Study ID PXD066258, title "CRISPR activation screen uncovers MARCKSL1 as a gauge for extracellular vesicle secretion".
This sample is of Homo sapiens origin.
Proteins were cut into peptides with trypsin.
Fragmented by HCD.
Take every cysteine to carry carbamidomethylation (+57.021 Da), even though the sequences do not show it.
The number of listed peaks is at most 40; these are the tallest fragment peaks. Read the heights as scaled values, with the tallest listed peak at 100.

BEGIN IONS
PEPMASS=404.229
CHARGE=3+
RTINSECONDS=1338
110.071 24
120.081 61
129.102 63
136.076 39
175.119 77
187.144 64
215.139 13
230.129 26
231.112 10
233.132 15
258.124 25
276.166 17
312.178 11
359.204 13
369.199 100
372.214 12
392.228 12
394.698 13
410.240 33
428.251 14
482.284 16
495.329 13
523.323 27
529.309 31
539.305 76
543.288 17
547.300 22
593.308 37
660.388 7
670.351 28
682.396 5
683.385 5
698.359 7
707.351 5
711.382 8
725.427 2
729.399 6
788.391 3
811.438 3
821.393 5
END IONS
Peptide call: EGKLIMGIGHR
Est. probability: 99%
Also possible: none
Modified residues: none; Formula: C52H91N17O14S; Monoisotopic mass: 1209.6652 Da; Share of listed intensity explained: 45%; Protein's organism: Homo sapiens; Observed mass: 1209.665 Da
Annotated peaks: y(1) 175.119; y(2) 312.178; y(3) 369.199; y(4) 482.284; y(5) 539.305; y(6) 670.351; b(4) 428.251; b(7) 729.399; y(4)-17^2 233.132; b(4)-18 410.240; b(5)-18 523.323; b(7)-18 711.382; imm H 110.071